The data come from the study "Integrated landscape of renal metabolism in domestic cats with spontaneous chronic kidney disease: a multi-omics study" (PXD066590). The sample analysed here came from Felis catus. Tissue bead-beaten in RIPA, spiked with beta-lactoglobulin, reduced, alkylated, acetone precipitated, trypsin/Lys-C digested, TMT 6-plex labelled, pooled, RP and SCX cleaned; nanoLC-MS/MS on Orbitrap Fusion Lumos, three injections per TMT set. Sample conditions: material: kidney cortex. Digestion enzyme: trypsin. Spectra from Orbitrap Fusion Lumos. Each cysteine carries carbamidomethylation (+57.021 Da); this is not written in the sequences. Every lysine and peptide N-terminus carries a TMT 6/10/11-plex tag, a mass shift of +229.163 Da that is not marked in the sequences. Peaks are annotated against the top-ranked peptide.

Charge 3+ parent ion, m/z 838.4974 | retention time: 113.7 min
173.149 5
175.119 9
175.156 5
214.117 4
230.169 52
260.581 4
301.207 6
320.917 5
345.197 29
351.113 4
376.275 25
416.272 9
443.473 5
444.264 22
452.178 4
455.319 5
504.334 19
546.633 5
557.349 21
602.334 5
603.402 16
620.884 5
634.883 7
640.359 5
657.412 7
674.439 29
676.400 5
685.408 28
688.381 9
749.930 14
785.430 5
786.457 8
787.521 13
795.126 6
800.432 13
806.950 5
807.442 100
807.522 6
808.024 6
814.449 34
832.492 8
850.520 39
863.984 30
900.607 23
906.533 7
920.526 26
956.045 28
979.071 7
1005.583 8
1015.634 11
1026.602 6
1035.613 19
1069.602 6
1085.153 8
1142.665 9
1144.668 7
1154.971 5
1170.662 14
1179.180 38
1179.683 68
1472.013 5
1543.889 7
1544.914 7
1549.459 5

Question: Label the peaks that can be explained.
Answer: 376.28 is y1 +K, 504.33 is y2 +Q, 603.40 is y3 +V, 674.44 is y4 +A, 787.52 is y5 +I, 900.61 is y6 +I, 1015.63 is y7 +D, 1144.67 is y8 +E, 850.52 is y11^2 +PKT, 979.07 is y13^2 +QE, 1035.61 is y14^2 +L, 1085.15 is y15^2 +V, 345.20 is b1 +D, 444.26 is b2 +V, 557.35 is b3 +L, 685.41 is b4 +Q, 814.45 is b5 +E, 634.88 is b7^2 +PK, 749.93 is b9^2 +TE, 807.44 is b10^2 +D, 863.98 is b11^2 +I, 920.53 is b12^2 +I, 956.05 is b13^2 +A, 1005.58 is b14^2 +V, 1069.60 is b15^2 +Q, 657.41 is y4-NH3, 906.53 is y12-NH3^2, 1026.60 is y14-H2O^2, 676.40 is b8-H2O^2, 416.27 is a2, 786.46 is a5, 832.49 is p-H2O^3, 455.32 is int PK, 800.43 is int PKTED, 230.17 is tag ion

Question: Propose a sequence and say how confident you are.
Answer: DVLQEPKTEDIIAVQK
Certainty: 99%

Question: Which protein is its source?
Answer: Neprilysin (MME, A0ABI7WS94), residues 119 to 134.

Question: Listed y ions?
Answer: y1, y2, y3, y4, y5, y6, y7, y8, y11, y13, y14 and y15.

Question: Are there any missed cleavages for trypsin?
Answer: Count: 1. Location: after K7.

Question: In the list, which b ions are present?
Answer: b1, b2, b3, b4, b5, b7, b9, b10, b11, b12, b13, b14 and b15.